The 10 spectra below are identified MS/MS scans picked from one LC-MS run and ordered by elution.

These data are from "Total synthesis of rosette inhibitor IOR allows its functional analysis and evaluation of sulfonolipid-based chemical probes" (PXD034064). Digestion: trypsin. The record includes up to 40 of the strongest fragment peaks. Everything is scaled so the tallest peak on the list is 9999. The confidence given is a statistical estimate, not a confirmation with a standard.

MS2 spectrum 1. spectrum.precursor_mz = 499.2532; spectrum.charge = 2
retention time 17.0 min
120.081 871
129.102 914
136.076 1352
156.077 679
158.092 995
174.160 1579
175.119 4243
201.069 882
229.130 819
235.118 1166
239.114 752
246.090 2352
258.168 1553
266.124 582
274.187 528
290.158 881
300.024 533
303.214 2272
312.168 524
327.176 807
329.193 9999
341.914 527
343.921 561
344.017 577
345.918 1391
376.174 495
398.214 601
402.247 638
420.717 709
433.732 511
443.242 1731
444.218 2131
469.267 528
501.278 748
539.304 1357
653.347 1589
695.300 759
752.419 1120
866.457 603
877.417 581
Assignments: 158.092 = y1-NH3 | 175.119 = y1 | 246.090 = b2 | 274.187 = y2 | 327.176 = y5^2+ | 402.247 = y3 | 433.732 = y7^2+ | 539.304 = y4 | 653.347 = y5 | 752.419 = y6 | 866.457 = y7
Best match: MNVNHQVR (0.99)

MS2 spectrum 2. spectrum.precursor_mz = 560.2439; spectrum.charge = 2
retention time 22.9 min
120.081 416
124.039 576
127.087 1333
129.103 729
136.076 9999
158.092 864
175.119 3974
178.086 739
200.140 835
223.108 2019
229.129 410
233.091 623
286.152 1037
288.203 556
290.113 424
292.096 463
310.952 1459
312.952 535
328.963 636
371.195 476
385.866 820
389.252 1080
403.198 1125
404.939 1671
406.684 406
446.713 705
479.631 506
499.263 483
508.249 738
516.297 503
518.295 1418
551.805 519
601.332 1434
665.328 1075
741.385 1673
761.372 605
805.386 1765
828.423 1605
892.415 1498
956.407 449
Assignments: 136.076 = Y immonium | 158.092 = y1-NH3 | 175.119 = y1 | 223.108 = a2 | 233.091 = b2-H2O | 288.203 = y2 | 290.113 = b3-H2O | 292.096 = SGM[Oxidation] internal | 389.252 = y3 | 406.684 = y6^2+ | 518.295 = y4 | 601.332 = y5-CH4SO | 665.328 = y5 | 805.386 = y7-CH4SO | 892.415 = y8-CH4SO | 956.407 = y8
Best match: YSGM[Oxidation]M[Oxidation]ETIR (0.99)

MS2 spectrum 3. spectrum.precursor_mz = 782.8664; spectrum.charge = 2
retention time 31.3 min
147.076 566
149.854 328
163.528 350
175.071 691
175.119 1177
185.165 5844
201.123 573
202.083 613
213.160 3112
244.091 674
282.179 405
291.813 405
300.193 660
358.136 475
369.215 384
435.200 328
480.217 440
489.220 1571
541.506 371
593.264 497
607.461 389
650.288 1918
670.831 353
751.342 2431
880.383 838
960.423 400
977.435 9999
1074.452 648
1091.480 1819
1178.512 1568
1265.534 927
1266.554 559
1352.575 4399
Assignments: 147.076 = SS-CO internal | 175.071 = SS internal | 175.119 = y1 | 185.165 = a2 | 201.123 = IS internal | 202.083 = SN internal | 213.160 = b2 | 282.179 = b3-H2O | 300.193 = b3 | 369.215 = b4-H2O | 435.200 = y3 | 480.217 = y9-H2O^2+ | 489.220 = y9^2+ | 593.264 = y5 | 650.288 = y6 | 751.342 = y7 | 880.383 = y8 | 977.435 = y9 | 1074.452 = y10-NH3 | 1091.480 = y10 | 1178.512 = y11 | 1265.534 = y12 | 1352.575 = y13
Best match: VISSSNPETGGTMER (0.99)

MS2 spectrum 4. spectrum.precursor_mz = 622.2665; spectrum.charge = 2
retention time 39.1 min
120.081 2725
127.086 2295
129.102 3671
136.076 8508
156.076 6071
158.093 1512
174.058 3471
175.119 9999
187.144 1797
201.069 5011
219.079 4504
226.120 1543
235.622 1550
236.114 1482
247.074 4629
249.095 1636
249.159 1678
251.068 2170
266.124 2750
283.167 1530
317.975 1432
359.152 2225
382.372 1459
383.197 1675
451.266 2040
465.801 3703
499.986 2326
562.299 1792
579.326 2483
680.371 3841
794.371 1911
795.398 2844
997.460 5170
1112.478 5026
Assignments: 136.076 = Y immonium | 158.093 = y1-NH3 | 175.119 = y1 | 219.079 = a2 | 247.074 = b2 | 451.266 = y3 | 562.299 = y4-NH3 | 579.326 = y4 | 680.371 = y5 | 795.398 = y6 | 997.460 = y8 | 1112.478 = y9
Best match: MDSDDTQYIR (0.99)

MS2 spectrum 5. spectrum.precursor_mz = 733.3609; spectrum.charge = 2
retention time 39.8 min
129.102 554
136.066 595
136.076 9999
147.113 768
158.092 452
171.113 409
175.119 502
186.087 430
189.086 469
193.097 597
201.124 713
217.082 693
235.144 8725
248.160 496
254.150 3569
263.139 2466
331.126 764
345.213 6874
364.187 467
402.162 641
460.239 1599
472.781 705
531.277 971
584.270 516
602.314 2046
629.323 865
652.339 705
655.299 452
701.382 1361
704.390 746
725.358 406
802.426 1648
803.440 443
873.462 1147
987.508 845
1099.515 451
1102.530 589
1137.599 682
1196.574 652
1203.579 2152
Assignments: 129.102 = y1-H2O | 136.076 = Y immonium | 147.113 = y1 | 158.092 = NA-CO internal | 171.113 = VA internal | 186.087 = NA internal | 189.086 = TD-CO internal | 201.124 = VT internal | 217.082 = TD internal | 235.144 = a2 | 248.160 = y2 | 263.139 = b2 | 331.126 = TDN internal | 345.213 = y3 | 364.187 = b3 | 402.162 = TDNA internal | 460.239 = y4 | 531.277 = y5 | 602.314 = y6 | 701.382 = y7 | 802.426 = y8 | 873.462 = y9 | 987.508 = y10 | 1102.530 = y11 | 1203.579 = y12
Best match: YVTDNATVAADPTK (0.99)

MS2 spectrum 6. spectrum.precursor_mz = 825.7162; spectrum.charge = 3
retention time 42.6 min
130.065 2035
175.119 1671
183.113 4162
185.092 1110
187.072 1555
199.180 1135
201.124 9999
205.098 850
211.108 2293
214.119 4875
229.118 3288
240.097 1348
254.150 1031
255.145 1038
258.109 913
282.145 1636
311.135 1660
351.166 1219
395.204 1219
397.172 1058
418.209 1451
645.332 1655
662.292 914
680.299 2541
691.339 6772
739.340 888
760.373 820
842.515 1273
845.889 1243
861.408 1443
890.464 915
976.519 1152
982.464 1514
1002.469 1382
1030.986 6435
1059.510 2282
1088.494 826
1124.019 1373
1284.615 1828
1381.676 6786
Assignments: 175.119 = y1 | 185.092 = PS internal | 187.072 = AD internal | 201.124 = a2 | 211.108 = b2-H2O | 229.118 = b2 | 255.145 = y2-NH3 | 282.145 = b3-H2O | 397.172 = b4-H2O | 645.332 = y7 | 691.339 = y15^2+ | 845.889 = y18^2+ | 861.408 = y9 | 982.464 = y21^2+ | 1030.986 = y22^2+ | 1059.510 = y11 | 1088.494 = y23^2+ | 1124.019 = y24^2+ | 1284.615 = y14 | 1381.676 = y15
Best match: EVADPSSVGDHPPGAPTSEGSTGAPR (0.90)

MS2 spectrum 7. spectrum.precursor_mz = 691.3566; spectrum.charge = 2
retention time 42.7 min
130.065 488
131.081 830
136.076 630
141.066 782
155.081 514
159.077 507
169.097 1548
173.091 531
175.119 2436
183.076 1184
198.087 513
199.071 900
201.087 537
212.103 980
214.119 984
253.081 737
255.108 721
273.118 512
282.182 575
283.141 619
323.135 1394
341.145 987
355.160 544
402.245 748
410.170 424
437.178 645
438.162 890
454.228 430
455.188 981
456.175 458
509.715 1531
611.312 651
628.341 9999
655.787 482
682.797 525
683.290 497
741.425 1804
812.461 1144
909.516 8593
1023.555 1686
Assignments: 131.081 = GT-CO internal | 141.066 = GT-H2O internal | 159.077 = GT internal | 169.097 = PA internal | 173.091 = a2 | 175.119 = y1 | 183.076 = b2-H2O | 201.087 = b2 | 212.103 = NP internal | 255.108 = GTN-H2O internal | 273.118 = GTN internal | 282.182 = PAI internal | 283.141 = NPA internal | 341.145 = b4-H2O | 355.160 = PEQ internal | 402.245 = y3 | 454.228 = PEQV internal | 455.188 = b5-H2O | 456.175 = b5-NH3 | 611.312 = y5-NH3 | 628.341 = y5 | 741.425 = y6 | 812.461 = y7 | 909.516 = y8 | 1023.555 = y9
Best match: EAGTNPAIPEQVR (0.99)

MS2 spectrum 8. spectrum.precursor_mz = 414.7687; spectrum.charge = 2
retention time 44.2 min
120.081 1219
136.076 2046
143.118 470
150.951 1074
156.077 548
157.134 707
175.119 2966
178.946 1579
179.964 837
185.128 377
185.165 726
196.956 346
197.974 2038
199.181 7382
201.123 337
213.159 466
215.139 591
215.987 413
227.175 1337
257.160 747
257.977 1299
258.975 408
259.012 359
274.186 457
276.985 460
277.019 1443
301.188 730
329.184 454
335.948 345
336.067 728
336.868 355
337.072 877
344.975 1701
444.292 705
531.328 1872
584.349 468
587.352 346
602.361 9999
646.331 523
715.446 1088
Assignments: 157.134 = IA-CO internal | 175.119 = y1 | 185.128 = IA internal | 185.165 = IV-CO internal | 199.181 = a2 | 213.159 = IV internal | 227.175 = b2 | 257.160 = y2-NH3 | 274.186 = y2 | 329.184 = IASG internal | 444.292 = y4 | 531.328 = y5 | 584.349 = y6-H2O | 602.361 = y6 | 715.446 = y7
Best match: LIASGIVR (0.99)

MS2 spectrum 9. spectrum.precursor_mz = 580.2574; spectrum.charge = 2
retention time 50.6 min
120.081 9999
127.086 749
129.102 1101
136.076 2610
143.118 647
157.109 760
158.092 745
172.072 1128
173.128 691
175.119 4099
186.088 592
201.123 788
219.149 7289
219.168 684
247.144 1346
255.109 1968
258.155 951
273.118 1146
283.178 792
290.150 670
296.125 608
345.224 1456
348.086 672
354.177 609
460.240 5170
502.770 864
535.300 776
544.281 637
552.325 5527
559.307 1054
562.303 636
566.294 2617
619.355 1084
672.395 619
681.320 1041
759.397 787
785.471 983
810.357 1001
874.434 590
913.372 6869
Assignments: 120.081 = F immonium | 136.076 = Y immonium | 157.109 = y1-H2O | 158.092 = y1-NH3 | 175.119 = y1 | 219.149 = a2 | 247.144 = b2 | 348.086 = CED internal | 566.294 = y4 | 681.320 = y5 | 810.357 = y6 | 913.372 = y7
Best match: FVCEDVYER (0.90)
Probably co-isolated: GNTVLIVPSEK (2+, m/z 578.83): 172.072 = b2 | 273.118 = b3 | 460.240 = y4 | 559.307 = y5 | 672.395 = y6 | 785.471 = y7

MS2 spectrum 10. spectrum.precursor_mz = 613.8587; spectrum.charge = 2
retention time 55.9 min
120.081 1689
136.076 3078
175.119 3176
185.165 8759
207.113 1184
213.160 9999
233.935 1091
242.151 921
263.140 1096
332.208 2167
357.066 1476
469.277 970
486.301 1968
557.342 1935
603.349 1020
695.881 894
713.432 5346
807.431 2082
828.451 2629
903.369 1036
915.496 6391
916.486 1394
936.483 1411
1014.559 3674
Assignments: 175.119 = y1 | 185.165 = a2 | 213.160 = b2 | 469.277 = y4-NH3 | 486.301 = y4 | 557.342 = y5 | 713.432 = y7 | 828.451 = y8 | 915.496 = y9 | 1014.559 = y10
Best match: LVVSDGVAPTLR (0.99)